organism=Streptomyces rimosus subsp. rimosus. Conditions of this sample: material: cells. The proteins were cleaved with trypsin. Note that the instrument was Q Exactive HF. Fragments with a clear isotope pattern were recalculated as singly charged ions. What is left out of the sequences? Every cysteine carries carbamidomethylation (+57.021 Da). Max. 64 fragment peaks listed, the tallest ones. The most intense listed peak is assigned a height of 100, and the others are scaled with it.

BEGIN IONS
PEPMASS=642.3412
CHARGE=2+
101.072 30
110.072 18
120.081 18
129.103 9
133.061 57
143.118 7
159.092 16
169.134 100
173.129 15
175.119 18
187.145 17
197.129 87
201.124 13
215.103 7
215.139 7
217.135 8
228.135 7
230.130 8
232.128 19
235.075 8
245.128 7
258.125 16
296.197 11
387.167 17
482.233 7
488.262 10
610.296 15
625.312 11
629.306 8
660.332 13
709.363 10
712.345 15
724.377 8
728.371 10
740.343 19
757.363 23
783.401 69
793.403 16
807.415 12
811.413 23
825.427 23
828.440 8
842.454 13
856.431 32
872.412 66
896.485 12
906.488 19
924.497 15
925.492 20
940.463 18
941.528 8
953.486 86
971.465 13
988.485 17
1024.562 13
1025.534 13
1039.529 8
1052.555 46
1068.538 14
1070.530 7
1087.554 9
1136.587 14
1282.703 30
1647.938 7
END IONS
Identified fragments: 169.134 a2, 197.129 b2, 133.061 y1, 1052.555 b10, 101.072 immonium Q, 811.413 b8, 232.128 y2, 906.488 b9-H2O, 110.072 immonium H, 120.081 immonium F, 988.485 y9, 793.403 b8-H2O, 924.497 b9, 1024.562 a10, 971.465 y9-NH3, 625.312 int. PVFSGH, 296.197 b3, 1087.554 y10, 724.377 b7, 1070.530 y10-NH3, 215.103 y2-NH3
Candidate: VPVFSGHSLQVN
P(correct): 99%
Cleavages seen: 7 of 11; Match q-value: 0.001; Protein's organism: Streptomyces rimosus; Neutral mass: 1282.668 Da; Specificity: one end was not made by the enzyme